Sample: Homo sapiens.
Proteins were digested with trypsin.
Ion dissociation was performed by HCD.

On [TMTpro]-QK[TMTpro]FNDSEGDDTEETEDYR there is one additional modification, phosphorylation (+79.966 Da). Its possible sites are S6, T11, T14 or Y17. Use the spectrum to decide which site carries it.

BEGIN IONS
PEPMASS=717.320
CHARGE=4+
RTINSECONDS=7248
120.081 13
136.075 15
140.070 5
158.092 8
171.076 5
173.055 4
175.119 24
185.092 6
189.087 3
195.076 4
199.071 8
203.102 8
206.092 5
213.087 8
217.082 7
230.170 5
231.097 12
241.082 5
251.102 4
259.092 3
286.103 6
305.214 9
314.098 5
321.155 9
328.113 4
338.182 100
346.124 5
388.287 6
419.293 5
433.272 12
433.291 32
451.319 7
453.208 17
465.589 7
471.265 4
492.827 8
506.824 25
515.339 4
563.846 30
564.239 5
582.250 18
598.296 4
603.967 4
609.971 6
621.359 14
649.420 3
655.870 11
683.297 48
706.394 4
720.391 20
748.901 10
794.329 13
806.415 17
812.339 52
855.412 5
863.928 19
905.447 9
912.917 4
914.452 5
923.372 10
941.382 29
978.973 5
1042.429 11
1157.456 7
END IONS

The signal assigned to b10++ at 912.917, y8 at 1042.429 and y9 at 1157.456 is compatible with S6 and not with T11. What is seen for y5 at 683.297, y6 at 812.339 and y7 at 941.382 fits S6 and does not fit T14. Compatible with y2 at 338.182, y5 at 683.297 and y6 at 812.339: S6. Not compatible: Y17. The site is S6: [TMTpro]-QK[TMTpro]FNDS[Phospho]EGDDTEETEDYR.

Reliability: 0.99
Interpreted peaks: 120.081 [imm F] | 136.075 [imm Y] | 158.092 [y1-NH3] | 173.055 [int GD] | 175.119 [y1] | 189.087 [int DT-CO] | 199.071 [int DT-H2O] | 203.102 [int TE-CO] | 213.087 [int TE-H2O] | 217.082 [int DT] | 231.097 [int TE] | 241.082 [int EE-H2O] | 259.092 [int EE] | 305.214 [tag ion] | 321.155 [y2-NH3] | 328.113 [int DTE-H2O] | 338.182 [y2] | 346.124 [int DTE] | 433.272 [b1] | 433.291 [b2++] | 453.208 [y3] | 506.824 [b3++] | 563.846 [b4++] | 564.239 [y4-H2O] | 582.250 [y4] | 621.359 [b5++] | 655.870 [b6-H3PO4++] | 683.297 [y5] | 720.391 [b7-H3PO4++] | 748.901 [b8-H3PO4++] | 794.329 [y6-H2O] | 806.415 [b9-H3PO4++] | 812.339 [y6] | 863.928 [b10-H3PO4++] | 912.917 [b10++] | 914.452 [b11-H3PO4++] | 923.372 [y7-H2O] | 941.382 [y7] | 978.973 [b12-H3PO4++] | 1042.429 [y8] | 1157.456 [y9]